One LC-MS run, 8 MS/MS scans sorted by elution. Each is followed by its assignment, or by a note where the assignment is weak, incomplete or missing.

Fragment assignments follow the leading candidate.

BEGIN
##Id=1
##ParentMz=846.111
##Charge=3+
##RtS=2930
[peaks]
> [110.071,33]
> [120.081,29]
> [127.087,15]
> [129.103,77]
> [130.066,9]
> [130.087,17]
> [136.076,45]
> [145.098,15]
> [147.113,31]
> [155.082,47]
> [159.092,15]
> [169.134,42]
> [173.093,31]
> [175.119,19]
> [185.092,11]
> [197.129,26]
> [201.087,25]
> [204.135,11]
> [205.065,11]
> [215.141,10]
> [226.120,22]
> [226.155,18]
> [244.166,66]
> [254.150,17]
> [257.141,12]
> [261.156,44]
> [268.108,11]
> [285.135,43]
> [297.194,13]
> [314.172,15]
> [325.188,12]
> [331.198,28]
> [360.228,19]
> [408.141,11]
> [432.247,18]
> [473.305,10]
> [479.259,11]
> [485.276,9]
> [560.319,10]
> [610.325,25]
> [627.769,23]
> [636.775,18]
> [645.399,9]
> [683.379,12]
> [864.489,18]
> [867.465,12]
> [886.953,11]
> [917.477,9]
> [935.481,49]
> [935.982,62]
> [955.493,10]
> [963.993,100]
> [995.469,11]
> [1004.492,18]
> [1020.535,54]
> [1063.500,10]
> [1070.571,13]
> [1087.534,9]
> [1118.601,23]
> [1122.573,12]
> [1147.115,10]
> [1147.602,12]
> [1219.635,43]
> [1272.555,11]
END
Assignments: y1 at 147.113; y2 at 244.166; y3 at 331.198; y4 at 432.247; y8 at 864.489; y15(2+) at 886.953; y16(2+) at 935.481; y17(2+) at 963.993; y18(2+) at 1020.535; y20(2+) at 1118.601; y21(2+) at 1147.115; b2 at 173.093; y1-H2O at 129.103; y1-NH3 at 130.087; y2-H2O at 226.155; y3-NH3 at 314.172; b2-H2O at 155.082; b3-H2O at 226.120; b6-H2O at 479.259; a2 at 145.098; PV-CO internal at 169.134; SP internal at 185.092; PV internal at 197.129; GPV internal at 254.150; AGPV internal at 325.188; imm(Y) at 136.076; imm(W) at 159.092; y16(2+) 13C at 935.982
Best hit: ATAGPVLGPPWQRPEN[Deamidated]GYLVTSPK
Est. probability: 0.85
Next best: ATAGPVLGPPWQ[Deamidated]RPENGYLVTSPK (0.05)
Too few site-determining ions to place the modification firmly.
Monoisotopic mass: 2535.3122 Da
Residues the ladder does not order: A1-T2, P5-V6, P10-N16, G17-V20

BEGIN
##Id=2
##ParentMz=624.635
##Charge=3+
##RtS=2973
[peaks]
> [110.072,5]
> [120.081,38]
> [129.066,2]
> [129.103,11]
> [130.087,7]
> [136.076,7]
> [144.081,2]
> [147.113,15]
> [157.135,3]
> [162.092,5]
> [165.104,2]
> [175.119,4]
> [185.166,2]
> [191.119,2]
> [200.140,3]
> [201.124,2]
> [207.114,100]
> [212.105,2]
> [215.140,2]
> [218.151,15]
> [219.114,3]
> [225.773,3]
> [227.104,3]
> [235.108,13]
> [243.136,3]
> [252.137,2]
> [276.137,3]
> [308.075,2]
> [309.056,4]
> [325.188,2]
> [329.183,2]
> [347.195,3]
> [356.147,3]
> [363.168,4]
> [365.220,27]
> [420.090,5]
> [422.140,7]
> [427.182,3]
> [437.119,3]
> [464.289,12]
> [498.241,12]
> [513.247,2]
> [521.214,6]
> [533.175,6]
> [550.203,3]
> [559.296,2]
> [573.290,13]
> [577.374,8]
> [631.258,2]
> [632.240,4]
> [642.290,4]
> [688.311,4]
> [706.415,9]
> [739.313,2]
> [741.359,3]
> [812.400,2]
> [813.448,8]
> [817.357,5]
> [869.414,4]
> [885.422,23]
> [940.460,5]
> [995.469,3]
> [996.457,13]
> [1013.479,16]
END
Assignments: y1 at 147.113; y2 at 218.151; y3 at 347.195; y5 at 573.290; y6 at 688.311; y7 at 817.357; b4 at 513.247; b5 at 642.290; b6 at 741.359; b7 at 812.400; b8 at 869.414; b9 at 940.460; y1-H2O at 129.103; y1-NH3 at 130.087; y2-H2O at 200.140; y3-H2O at 329.183; a2 at 201.124; PEE internal at 356.147; PEEA internal at 427.182; imm(H) at 110.072; imm(F) at 120.081
Best hit: IDFHEVAGALEDPEEAK isolated at M+2
Est. probability: 0.99
Next best: none found
Monoisotopic mass: 1868.8792 Da
Residues the ladder does not order: I1-H4, P13-E14

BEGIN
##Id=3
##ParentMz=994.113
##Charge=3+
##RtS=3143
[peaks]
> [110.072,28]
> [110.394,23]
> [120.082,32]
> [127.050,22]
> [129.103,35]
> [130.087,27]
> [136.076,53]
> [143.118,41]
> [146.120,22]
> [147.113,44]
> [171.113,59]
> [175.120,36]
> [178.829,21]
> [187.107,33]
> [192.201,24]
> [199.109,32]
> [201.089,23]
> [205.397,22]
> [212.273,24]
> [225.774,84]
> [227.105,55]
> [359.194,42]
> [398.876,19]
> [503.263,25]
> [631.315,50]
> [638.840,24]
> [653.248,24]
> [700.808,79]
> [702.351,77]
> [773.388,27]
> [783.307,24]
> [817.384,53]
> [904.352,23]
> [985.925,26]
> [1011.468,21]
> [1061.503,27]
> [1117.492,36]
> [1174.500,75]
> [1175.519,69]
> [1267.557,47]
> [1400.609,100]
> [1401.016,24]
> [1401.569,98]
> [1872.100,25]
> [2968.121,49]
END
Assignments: y1 at 175.120; y4 at 503.263; y6 at 631.315; y7 at 702.351; y8 at 817.384; y11 at 1117.492; y12 at 1174.500; y14 at 1400.609; y14(2+) at 700.808; b2 at 187.107; b12 at 1267.557; imm(Y) at 136.076
Best hit: SVN[Deamidated]GM[Oxidation]LGYEGLEVVNPEGGNEDAGAEAQR isolated at M+1
Est. probability: 0.90
Next best: none found
Monoisotopic mass: 2978.3200 Da
Residues the ladder does not order: S1-V2, N3-E12, V13-N15, P16-E17, G19-E21, G24-A25, E26-Q28

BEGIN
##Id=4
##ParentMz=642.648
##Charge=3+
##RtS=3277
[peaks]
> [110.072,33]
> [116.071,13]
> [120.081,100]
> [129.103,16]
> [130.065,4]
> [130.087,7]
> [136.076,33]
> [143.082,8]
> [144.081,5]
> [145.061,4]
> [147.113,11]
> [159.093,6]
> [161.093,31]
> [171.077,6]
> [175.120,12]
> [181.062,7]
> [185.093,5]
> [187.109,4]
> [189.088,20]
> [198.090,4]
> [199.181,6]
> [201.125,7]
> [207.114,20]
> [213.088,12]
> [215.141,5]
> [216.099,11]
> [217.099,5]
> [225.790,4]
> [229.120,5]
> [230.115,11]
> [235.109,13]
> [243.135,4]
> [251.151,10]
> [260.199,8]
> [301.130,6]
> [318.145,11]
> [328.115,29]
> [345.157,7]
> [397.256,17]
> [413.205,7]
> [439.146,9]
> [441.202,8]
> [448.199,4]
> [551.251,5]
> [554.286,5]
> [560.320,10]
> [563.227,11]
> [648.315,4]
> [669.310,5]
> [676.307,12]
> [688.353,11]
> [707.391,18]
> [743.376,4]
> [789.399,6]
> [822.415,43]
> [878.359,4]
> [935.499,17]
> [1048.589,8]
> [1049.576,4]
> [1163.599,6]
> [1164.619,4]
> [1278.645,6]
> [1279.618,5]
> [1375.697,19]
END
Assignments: y1 at 147.113; y2 at 260.199; y3 at 397.256; y4 at 560.320; y5 at 707.391; y6 at 822.415; y7 at 935.499; y8 at 1048.589; y9 at 1163.599; y10 at 1278.645; y11 at 1375.697; y11(2+) at 688.353; b2 at 189.088; b5 at 551.251; b8 at 878.359; y1-H2O at 129.103; y1-NH3 at 130.087; y12-H2O(2+) at 743.376; b2-H2O at 171.077; b3-H2O at 318.145; a2 at 161.093; PD-CO internal at 185.093; SQ-H2O internal at 198.090; DL-CO internal at 201.125; SF-CO internal at 207.114; PD internal at 213.088; SQ internal at 216.099; SF-H2O internal at 217.099; DL internal at 229.120; SF internal at 235.109; HL internal at 251.151; YH internal at 301.130; PDD internal at 328.115; PDDL internal at 441.202; FYH internal at 448.199; PDDLI internal at 554.286; DFYH internal at 563.227; PDDLID internal at 669.310; imm(H) at 110.072; imm(F) at 120.081; imm(Y) at 136.076
Best hit: TSFSQPDDLIDFYHLK
Est. probability: 0.99
Next best: none found
Monoisotopic mass: 1924.9207 Da
Residues the ladder does not order: T1-S2, F3-Q5

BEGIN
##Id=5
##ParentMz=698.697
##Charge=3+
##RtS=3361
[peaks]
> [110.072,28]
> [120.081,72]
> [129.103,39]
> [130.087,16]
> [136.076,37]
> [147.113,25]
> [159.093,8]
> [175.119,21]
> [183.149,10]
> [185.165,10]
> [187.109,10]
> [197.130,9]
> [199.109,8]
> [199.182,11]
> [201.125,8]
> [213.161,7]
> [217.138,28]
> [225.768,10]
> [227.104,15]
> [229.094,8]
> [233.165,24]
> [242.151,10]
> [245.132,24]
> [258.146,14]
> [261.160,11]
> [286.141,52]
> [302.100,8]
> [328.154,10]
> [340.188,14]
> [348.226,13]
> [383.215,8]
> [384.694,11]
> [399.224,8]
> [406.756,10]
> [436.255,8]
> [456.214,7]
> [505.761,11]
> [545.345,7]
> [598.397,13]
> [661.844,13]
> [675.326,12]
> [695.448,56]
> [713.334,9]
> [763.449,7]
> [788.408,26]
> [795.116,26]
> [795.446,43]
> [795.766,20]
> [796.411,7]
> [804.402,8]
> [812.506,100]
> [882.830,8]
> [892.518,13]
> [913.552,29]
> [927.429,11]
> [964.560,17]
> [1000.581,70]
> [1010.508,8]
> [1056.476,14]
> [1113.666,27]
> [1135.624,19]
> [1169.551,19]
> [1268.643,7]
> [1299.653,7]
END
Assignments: y1 at 175.119; y3 at 383.215; y6 at 713.334; y8 at 927.429; y9 at 1056.476; y10 at 1169.551; y14(2+) at 804.402; b2 at 245.132; a2 at 217.138; imm(H) at 110.072
Best hit: MLLQPELVLEDVSQDHAR isolated at M+1
Est. probability: 0.90
Next best: none found
Monoisotopic mass: 2092.0623 Da
Residues the ladder does not order: M1-L2, L3-Q4, P5-V8, D11-V12, S13-D15, H16-A17

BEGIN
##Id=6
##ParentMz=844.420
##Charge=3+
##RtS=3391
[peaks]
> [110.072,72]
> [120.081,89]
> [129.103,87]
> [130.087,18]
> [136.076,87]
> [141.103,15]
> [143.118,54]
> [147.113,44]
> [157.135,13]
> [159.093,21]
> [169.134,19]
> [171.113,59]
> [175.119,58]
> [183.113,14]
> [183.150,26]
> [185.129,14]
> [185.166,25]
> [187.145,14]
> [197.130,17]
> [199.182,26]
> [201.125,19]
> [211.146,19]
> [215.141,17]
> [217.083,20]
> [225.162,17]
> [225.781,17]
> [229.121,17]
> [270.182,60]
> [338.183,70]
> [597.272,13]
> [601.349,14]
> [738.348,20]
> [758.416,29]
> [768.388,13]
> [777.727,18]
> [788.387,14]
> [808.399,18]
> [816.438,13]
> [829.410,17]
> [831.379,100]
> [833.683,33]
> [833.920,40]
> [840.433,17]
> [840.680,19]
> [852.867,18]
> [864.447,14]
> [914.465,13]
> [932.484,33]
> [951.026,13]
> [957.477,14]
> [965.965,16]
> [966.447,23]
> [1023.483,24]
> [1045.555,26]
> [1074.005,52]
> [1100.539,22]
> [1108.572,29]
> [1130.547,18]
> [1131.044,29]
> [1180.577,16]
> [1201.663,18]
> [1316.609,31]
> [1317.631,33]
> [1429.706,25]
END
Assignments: y1 at 175.119; y2 at 338.183; y5 at 597.272; y7 at 831.379; y11 at 1316.609; y14(2+) at 808.399; y16(2+) at 965.965; y17(2+) at 1023.483; y18(2+) at 1074.005; y19(2+) at 1130.547; b2 at 171.113; b3 at 270.182; b8 at 914.465; a2 at 143.118; AL-CO internal at 157.135; AL internal at 185.129; IT-CO internal at 187.145; IT-H2O internal at 197.130; LD-CO internal at 201.125; IT internal at 215.141; TD internal at 217.083; LD internal at 229.121; imm(H) at 110.072; imm(Y) at 136.076; imm(W) at 159.093; y19(2+) 13C at 1131.044
Best hit: GLVITDWEALDRLTDPHGSDYR isolated at M+2
Est. probability: 0.99
Next best: none found
Monoisotopic mass: 2528.2296 Da
Residues the ladder does not order: G1-L2, W7-E8, A9-D11, R12-D15, P16-H17, G18-D20

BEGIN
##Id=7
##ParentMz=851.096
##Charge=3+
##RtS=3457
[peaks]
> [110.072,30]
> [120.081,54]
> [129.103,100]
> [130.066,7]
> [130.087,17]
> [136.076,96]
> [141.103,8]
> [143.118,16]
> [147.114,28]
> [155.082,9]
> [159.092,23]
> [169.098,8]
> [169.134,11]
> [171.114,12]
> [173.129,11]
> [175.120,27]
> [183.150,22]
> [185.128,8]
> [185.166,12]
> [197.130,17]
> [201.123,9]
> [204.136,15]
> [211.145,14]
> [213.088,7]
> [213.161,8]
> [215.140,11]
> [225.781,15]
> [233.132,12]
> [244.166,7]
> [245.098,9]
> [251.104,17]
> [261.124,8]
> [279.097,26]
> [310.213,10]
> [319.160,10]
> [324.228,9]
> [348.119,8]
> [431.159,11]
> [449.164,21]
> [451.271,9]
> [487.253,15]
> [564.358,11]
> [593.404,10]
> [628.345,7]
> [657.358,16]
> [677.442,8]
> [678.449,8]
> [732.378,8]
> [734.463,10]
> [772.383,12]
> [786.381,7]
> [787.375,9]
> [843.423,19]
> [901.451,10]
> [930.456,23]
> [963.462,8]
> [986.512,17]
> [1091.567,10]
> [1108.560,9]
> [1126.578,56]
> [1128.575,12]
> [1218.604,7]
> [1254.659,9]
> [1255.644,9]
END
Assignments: y1 at 147.114; y2 at 204.136; y3 at 319.160; y5 at 487.253; y7 at 657.358; y8 at 772.383; y10 at 930.456; y12 at 1126.578; y13 at 1254.659; y18(2+) at 901.451; y20(2+) at 986.512; b2 at 279.097; y1-H2O at 129.103; y1-NH3 at 130.087; y12-H2O at 1108.560; y23-NH3(2+) at 1128.575; b3-H2O at 348.119; b4-H2O at 449.164; a2 at 251.104; S[Dehydrated]V-CO internal at 141.103; LG-CO internal at 143.118; S[Dehydrated]V internal at 169.098; PV-CO internal at 169.134; LG internal at 171.114; PV internal at 197.130; TL internal at 215.140; imm(F) at 120.081; imm(Y) at 136.076
Best hit: YDSTLGIFDADVKPVGTDGIS[Dehydrated]VDGK
Est. probability: 0.80
Next best: YDSTLGIFDADVKPVGTDGISVD[Dehydrated]GK (0.10)
Too few site-determining ions to place the modification firmly.

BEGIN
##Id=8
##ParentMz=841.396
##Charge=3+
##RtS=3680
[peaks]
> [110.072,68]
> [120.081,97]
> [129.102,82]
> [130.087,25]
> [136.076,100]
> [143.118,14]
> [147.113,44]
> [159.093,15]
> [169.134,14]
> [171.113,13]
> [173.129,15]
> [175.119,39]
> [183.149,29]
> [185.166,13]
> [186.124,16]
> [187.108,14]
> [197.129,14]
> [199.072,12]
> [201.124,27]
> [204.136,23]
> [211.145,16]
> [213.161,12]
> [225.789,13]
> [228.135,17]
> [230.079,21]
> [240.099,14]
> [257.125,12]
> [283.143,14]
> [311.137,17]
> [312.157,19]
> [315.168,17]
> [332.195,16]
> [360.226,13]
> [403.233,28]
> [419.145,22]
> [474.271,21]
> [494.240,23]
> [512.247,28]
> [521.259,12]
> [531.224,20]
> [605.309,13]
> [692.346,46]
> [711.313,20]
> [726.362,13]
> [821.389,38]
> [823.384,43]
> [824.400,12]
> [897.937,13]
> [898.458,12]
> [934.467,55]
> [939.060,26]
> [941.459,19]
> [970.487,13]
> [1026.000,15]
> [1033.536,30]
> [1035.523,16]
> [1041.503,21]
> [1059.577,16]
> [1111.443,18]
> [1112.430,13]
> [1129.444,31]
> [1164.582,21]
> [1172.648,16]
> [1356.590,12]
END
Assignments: y1 at 147.113; y2 at 204.136; y3 at 332.195; y4 at 403.233; y5 at 474.271; y6 at 605.309; y7 at 692.346; y8 at 821.389; y9 at 934.467; y10 at 1033.536; y11 at 1164.582; b2 at 257.125; b6 at 711.313; b10 at 1129.444; b12 at 1356.590; y1-H2O at 129.102; y1-NH3 at 130.087; y2-H2O at 186.124; y2-NH3 at 187.108; y3-NH3 at 315.168; b2-NH3 at 240.099; b3-NH3 at 311.137; b5-NH3 at 531.224; b10-H2O at 1111.443; b10-NH3 at 1112.430; VI-CO internal at 185.166; VI internal at 213.161; VQ internal at 228.135; SSED internal at 419.145; imm(Y) at 136.076
Best hit: QQAYGYSSEDVQMVIESMAAQGK isolated at M+2
Est. probability: 0.90
Next best: none found
Monoisotopic mass: 2519.1308 Da
Residues the ladder does not order: A3-Y6, S7-D10, V11-Q12

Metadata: Digestion of the proteins employed trypsin. These are HCD spectra.